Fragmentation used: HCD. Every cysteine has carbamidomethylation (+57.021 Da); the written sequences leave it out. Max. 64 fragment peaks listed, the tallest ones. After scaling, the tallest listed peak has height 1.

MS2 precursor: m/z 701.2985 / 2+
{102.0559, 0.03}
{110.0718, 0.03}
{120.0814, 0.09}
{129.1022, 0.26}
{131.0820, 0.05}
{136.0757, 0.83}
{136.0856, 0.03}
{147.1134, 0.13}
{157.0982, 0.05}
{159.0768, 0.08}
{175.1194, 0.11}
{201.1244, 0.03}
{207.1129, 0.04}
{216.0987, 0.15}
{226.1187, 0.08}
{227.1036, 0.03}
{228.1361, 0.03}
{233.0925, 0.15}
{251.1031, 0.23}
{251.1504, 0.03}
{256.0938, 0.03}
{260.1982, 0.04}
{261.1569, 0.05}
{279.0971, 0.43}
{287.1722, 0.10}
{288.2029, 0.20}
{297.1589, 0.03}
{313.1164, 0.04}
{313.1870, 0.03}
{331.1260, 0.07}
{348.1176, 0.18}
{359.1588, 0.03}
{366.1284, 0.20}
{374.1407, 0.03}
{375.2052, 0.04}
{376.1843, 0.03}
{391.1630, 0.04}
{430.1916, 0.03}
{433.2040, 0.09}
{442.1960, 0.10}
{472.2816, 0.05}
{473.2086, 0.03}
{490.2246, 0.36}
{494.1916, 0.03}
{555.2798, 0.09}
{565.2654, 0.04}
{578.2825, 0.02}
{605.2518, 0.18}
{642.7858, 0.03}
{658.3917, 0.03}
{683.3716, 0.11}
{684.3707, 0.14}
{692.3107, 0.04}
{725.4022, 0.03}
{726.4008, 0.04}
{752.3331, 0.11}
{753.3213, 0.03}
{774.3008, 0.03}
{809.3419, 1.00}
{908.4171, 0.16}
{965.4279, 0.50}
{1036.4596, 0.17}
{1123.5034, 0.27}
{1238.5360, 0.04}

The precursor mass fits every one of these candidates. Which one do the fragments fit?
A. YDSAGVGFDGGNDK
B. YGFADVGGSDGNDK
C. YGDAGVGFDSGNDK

The answer is A. b and y ions matched in the spectrum: 15 for A, 4 for B and 4 for C.

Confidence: almost certain
Ion assignments: y1 at 147.11, y3 at 376.18, y4 at 433.20, y5 at 490.22, y6 at 605.25, y7 at 752.33, y8 at 809.34, y9 at 908.42, y10 at 965.43, y11 at 1036.46, y12 at 1123.50, y13 at 1238.54, b2 at 279.10, b3 at 366.13, b5 at 494.19, y1-H2O at 129.10, y3-NH3 at 359.16, b3-H2O at 348.12, a2 at 251.10, internal SA-CO at 131.08, internal GV at 157.10, internal SA at 159.08, internal SAG at 216.10, internal AGV at 228.14, internal DSAG at 331.13, imm. F at 120.08, imm. Y at 136.08